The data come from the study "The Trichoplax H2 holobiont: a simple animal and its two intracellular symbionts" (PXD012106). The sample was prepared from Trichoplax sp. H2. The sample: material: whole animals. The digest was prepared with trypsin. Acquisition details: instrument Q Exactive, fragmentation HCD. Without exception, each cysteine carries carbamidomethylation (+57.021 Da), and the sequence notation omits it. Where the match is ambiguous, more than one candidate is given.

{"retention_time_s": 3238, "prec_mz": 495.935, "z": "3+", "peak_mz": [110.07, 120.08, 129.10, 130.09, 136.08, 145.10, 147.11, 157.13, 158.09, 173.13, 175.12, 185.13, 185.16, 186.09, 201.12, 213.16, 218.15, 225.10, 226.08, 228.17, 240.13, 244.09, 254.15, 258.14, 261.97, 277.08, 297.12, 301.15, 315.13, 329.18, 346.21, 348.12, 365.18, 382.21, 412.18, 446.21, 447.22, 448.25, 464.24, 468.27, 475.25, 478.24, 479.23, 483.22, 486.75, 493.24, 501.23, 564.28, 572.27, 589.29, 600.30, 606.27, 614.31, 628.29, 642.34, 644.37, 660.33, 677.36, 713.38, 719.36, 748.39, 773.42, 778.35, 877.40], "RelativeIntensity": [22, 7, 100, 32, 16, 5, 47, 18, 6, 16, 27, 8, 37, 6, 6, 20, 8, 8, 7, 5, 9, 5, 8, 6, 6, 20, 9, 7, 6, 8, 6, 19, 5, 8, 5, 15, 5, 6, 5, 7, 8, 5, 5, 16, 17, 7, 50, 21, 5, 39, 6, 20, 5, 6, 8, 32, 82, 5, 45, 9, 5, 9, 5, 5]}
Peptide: IVKGDEAIANEQAK (0.99)
Modified residues: none
Elemental formula: C63H108N18O23
Calculated monoisotopic mass: 1484.7835 Da
Intensity explained: 49%
Bonds covered: 9 of 13
Neutral mass: 1484.783 Da
Peak identities:
147.11	y1
218.15	y2
346.21	y3
475.25	y4
589.29	y5
660.33	y6
773.42	y7
213.16	b2
642.34	b6
713.38	b7
129.10	y1-H2O
130.09	y1-NH3
201.12	y2-NH3
329.18	y3-NH3
572.27	y5-NH3
185.16	a2
297.12	internal ANE-H2O
301.15	internal KGD
315.13	internal ANE